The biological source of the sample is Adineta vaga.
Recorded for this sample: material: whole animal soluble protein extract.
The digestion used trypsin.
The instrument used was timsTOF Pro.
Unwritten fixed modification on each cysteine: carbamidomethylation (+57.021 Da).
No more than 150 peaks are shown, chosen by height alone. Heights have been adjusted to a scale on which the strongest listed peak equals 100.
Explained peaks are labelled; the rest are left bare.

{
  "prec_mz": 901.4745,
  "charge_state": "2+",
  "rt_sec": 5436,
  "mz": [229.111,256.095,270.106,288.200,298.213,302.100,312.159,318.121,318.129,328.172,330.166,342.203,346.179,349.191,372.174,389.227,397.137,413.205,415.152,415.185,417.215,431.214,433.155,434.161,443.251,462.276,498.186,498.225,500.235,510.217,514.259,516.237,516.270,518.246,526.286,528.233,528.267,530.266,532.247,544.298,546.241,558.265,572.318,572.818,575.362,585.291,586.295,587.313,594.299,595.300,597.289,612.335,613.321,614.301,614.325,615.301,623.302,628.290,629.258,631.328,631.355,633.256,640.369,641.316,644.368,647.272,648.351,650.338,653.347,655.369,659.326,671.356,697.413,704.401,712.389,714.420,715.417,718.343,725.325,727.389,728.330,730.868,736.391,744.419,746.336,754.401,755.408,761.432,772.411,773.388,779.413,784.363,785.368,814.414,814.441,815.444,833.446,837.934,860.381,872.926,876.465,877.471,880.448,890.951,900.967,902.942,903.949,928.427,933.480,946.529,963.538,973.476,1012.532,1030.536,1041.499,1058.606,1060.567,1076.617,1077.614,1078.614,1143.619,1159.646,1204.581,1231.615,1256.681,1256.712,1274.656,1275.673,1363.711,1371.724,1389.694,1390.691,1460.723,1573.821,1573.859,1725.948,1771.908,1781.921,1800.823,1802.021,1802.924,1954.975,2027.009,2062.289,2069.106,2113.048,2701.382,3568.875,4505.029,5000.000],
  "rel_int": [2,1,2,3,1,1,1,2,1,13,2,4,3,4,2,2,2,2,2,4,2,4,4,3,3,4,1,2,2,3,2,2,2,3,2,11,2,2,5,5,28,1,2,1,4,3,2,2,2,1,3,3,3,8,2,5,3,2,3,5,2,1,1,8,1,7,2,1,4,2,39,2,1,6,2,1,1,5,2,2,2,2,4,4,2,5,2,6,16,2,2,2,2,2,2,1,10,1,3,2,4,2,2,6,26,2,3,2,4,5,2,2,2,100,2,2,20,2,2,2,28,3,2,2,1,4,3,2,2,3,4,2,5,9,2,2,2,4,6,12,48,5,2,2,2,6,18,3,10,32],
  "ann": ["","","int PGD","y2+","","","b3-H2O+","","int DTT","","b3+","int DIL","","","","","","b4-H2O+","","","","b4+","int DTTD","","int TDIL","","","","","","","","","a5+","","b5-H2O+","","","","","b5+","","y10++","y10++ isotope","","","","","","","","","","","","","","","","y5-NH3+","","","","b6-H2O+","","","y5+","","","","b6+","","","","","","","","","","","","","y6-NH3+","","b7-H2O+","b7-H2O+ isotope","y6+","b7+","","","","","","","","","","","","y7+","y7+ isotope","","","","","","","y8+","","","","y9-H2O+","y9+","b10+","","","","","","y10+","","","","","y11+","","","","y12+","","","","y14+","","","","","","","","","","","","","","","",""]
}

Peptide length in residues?
Number of residues: 16.

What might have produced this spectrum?
IDTTDILPGDLCSILR
Certainty: high